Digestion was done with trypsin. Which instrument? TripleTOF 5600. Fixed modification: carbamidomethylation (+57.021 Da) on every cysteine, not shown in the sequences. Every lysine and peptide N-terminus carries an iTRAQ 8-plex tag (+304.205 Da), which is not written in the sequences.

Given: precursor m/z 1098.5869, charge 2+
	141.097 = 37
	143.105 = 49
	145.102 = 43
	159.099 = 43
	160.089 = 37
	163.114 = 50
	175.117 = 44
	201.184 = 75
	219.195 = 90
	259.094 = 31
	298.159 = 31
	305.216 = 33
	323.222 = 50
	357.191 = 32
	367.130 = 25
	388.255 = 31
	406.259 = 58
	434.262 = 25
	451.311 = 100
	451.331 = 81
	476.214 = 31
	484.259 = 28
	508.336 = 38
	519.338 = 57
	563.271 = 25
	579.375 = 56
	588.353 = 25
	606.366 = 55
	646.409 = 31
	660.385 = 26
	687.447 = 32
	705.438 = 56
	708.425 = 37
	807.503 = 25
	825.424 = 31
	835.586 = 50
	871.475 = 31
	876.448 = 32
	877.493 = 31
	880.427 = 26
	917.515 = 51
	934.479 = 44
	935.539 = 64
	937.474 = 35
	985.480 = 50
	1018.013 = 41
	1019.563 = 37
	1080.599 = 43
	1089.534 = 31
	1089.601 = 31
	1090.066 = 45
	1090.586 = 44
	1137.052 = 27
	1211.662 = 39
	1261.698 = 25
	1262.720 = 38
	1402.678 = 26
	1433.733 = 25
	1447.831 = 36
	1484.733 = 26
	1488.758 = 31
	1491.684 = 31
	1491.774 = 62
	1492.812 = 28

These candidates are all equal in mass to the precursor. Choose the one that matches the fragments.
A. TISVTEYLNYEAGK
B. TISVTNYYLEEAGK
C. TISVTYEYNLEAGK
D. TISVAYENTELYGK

Which one? A, TISVTEYLNYEAGK. The b and y ion matches total 13 for A, 9 for B, 10 for C and 7 for D.

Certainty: 99%
Peaks accounted for: 406.259: b1 | 451.311: y1 | 508.336: y2 | 519.338: b2 | 579.375: y3 | 588.353: b3-H2O | 606.366: b3 | 687.447: b4-H2O | 705.438: b4 | 708.425: y4 | 871.475: y5 | 917.515: b6-H2O | 935.539: b6 | 1080.599: b7-H2O | 1089.601: prec-H2O^2+ | 1090.066: prec-NH3^2+ | 1211.662: b8 | 1261.698: y8 | 1488.758: b10 | 1491.774: y10